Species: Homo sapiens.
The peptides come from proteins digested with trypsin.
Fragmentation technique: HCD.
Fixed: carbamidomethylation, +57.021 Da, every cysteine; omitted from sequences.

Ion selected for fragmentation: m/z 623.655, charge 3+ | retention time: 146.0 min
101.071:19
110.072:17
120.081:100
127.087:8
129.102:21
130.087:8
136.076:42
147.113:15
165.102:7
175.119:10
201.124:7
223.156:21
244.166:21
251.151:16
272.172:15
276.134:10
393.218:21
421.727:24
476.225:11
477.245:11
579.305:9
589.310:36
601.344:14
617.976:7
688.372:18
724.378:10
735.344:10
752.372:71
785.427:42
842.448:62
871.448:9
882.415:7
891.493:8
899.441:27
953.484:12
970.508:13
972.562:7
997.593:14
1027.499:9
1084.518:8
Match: [+43.0058]-RFELYFQGPSSNKPR - almost certain
Modified residues: carbamylation on the N-terminus
Elemental formula: C84H125N25O24
Calculated monoisotopic mass: 1867.9329 Da
Share of listed intensity explained: 78%
Cleavages seen: 11 of 14
Source protein: DNA replication licensing factor MCM7 (MCM7, P33993)
Species: Homo sapiens
Interpreted peaks: 120.081 (imm. F), 752.372 (b5), 842.448 (y8), 136.076 (imm. Y), 785.427 (y7), 589.310 (b4), 899.441 (b6), 421.727 (y8(2+)), 393.218 (y7(2+)), 101.071 (imm. Q), 688.372 (y6), 272.172 (y2), 601.344 (y5), 970.508 (y9), 953.484 (y9-NH3), 477.245 (y9-NH3(2+)), 476.225 (b3), 175.119 (y1), 276.134 (int FQ), 724.378 (a5), 735.344 (b12(2+)), 1027.499 (b7), 871.448 (a6), 1084.518 (b8), 617.976 (parent-NH3(3+)), 882.415 (b6-NH3)